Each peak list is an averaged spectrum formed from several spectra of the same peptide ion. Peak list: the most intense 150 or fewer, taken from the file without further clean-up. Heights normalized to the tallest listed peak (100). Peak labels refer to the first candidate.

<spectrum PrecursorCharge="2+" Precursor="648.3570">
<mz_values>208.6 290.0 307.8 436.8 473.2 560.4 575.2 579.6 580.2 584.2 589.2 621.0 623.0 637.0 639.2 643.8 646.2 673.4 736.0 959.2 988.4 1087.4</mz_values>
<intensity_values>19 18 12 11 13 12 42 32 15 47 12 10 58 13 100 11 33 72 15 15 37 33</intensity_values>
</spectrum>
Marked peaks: 473.2 y4, 560.4 y5, 673.4 y6, 988.4 y9, 1087.4 y10, 579.6 y11(2+), 307.8 b3, 436.8 b4, 623.0 b6, 736.0 b7, 575.2 b11(2+), 290.0 b3-H2O, 639.2 precursor-H2O(2+)
Interpretation: HAVEADISGLRK, 99%
Modified residues: none; Formula: C55H94N18O18; Theoretical neutral mass: 1294.6993 Da; Cleavages seen: 8 of 11; Residues the ladder does not order: A5-D6, G9-R11

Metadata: Sample source (organism): Danio rerio. Fragmented using CID. Expect fragment mass errors of up to 0.5 m/z.